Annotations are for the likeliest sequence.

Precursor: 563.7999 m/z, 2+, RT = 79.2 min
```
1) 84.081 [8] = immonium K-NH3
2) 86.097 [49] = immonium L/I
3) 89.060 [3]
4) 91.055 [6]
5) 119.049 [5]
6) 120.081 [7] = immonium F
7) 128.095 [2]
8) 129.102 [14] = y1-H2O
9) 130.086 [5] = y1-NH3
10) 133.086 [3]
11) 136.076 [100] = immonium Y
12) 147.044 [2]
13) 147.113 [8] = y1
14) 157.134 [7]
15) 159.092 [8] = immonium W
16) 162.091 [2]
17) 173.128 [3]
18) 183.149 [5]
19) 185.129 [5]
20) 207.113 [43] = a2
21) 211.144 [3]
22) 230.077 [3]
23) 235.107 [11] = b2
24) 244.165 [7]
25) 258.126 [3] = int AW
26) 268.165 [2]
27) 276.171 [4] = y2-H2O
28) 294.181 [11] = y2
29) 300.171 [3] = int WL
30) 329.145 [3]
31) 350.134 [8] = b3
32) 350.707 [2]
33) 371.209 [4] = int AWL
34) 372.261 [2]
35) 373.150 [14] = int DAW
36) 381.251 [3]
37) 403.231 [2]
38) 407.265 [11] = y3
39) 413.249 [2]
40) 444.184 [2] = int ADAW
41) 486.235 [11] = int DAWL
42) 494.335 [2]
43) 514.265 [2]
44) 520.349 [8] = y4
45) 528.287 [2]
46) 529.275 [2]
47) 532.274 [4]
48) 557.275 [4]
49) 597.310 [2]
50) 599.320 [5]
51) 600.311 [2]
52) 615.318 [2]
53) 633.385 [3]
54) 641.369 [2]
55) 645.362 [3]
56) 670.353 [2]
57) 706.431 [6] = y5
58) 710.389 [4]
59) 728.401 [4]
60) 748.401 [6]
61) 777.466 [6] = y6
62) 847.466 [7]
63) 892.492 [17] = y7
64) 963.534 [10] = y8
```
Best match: YADAWLLFK [0.99]
Mods: none; Chemical formula: C57H79N11O13; Calculated mass: 1125.5859 Da; Precursor error: -0.6 ppm; Matched intensity: 74%; Bond coverage: 8 of 8; Protein's organism: Segatella baroniae; Observed mass: 1125.585 Da; Residues the ladder does not order: none
Probably mixed in: LPIGLM(+15.99)SIVDNFKPK (3+), giving 211.144 [b2], 244.165 [y2], 372.261 [y3], 381.251 [b4], 494.335 [b5], 641.369 [b6], 728.401 [b7], 748.401 [y6], 847.466 [y7]

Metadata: Organism of origin: Segatella baroniae B14. The sample: strain: B14; material: cells; medium: M2-B. Enzyme: trypsin. Instrument = Q Exactive HF; fragmentation = HCD.